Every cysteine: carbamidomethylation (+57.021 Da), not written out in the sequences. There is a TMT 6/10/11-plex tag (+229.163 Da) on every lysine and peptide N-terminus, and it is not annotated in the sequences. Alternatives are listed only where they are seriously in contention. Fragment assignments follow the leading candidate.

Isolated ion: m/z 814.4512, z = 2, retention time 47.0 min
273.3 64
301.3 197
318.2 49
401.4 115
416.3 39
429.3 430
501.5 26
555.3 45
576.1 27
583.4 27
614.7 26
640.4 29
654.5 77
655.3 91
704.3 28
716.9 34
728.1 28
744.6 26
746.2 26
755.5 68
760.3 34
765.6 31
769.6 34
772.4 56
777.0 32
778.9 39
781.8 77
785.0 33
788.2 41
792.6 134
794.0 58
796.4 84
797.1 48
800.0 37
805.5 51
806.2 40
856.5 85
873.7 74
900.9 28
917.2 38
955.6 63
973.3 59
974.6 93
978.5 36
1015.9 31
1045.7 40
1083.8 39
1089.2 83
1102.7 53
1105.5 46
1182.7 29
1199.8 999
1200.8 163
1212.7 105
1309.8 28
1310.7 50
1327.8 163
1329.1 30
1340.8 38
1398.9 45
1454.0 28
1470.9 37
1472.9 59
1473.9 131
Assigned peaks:
416.3 → y3 +QLR
873.7 → y7
974.6 → y8 +T
1045.7 → y9 +A
1102.7 → y10 +G
1199.8 → y11 +P
1327.8 → y12 +Q
301.3 → b1 +A
429.3 → b2 +Q
583.4 → b4 +PG
654.5 → b5 +A
856.5 → b7 +TT
955.6 → b8 +V
1083.8 → b9 +Q
1212.7 → b10 +E
1340.8 → b11 +Q
1454.0 → b12 +L
1182.7 → y11-17
1309.8 → y12-18
1310.7 → y12-17
273.3 → a1
401.4 → a2
655.3 → y5-18 or y12-18^2+
1200.8 → y11 isotope
Candidate: AQPGATTVQEQLR
Assignment confidence: 0.99
Other candidates: -
Modified residues: only the fixed ones; Elemental formula: C66[13C]4H119N20[15N]O23; Theoretical neutral mass: 1626.8892 Da; Share of listed intensity explained: 62%; Bond coverage: 12 of 12; Source protein: 5'-3' exonuclease PLD4 (Pld4, Q8BG07); Taxon: Mus musculus

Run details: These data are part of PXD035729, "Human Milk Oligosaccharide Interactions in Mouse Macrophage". The biological material was derived from Mus musculus. The sample: strain: RAW 264.7; material: macrophage cells; extract: streptavidin enrichment of probe-crosslinked proteins. Digestion was done with trypsin. MS/MS fragmentation: CID. Low-resolution MS/MS; allow 0.5 m/z on fragment masses.